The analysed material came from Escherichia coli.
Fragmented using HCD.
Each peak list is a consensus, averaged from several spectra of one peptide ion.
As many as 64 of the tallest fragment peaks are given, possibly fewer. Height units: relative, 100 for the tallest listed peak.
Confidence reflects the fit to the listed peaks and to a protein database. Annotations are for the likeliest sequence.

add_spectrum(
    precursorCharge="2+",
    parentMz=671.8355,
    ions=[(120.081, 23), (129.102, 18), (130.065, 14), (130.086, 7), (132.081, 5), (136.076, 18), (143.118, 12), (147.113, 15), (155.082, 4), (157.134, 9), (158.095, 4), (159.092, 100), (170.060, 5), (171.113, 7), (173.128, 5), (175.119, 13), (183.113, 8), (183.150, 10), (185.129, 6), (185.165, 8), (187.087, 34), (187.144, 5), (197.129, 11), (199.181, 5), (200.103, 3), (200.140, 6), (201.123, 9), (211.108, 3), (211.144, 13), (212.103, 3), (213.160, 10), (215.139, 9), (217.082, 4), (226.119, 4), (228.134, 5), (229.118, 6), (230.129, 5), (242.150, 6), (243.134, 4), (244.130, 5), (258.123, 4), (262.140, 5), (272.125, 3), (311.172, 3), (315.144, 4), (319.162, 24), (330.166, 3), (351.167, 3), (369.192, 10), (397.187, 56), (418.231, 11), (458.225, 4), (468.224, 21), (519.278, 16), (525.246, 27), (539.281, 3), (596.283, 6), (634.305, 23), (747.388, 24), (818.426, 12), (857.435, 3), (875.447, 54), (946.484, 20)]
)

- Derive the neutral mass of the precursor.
  1341.656 Da. Working: subtract the proton mass 1.00728 from the m/z, then multiply by 2.

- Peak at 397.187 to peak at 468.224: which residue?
  The spacing comes out at 71.037. That corresponds to alanine (A), residue mass 71.037.

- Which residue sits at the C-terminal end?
  Lysine (K).

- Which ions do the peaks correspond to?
  - 129.102: y1-H2O
- 130.086: y1-NH3
- 147.113: y1
- 157.134: int. AI-CO
- 159.092: W immonium
- 173.128: int. TV-CO
- 183.113: a2
- 185.129: int. AI
- 200.103: int. AGA
- 201.123: int. TV
- 211.108: b2
- 217.082: int. DT
- 229.118: int. ID
- 230.129: int. WA-CO
- 242.150: int. GAI
- 244.130: y2-H2O
- 258.123: int. WA
- 262.140: y2
- 272.125: int. VGD
- 315.144: int. WAG
- 319.162: y3
- 330.166: int. IDT
- 369.192: a3
- 397.187: b3
- 418.231: y4
- 468.224: b4
- 519.278: y5
- 525.246: b5
- 596.283: b6
- 634.305: y6
- 747.388: y7
- 818.426: y8
- 857.435: y9-H2O
- 875.447: y9
- 946.484: y10

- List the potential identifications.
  {"Q(-17.03)VWAGAIDTVGDK": 0.99}

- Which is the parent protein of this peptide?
  Probable acrylyl-CoA reductase AcuI (acuI, P26646), residues 210 to 222.

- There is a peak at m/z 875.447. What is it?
  m/z 875.447 is due to y9, that is, the last 9 residues (GAIDTVGDK), charge 1+.

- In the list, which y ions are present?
  y1, y2, y3, y4, y5, y6, y7, y8, y9 and y10.

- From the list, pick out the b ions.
  b2, b3, b4, b5 and b6.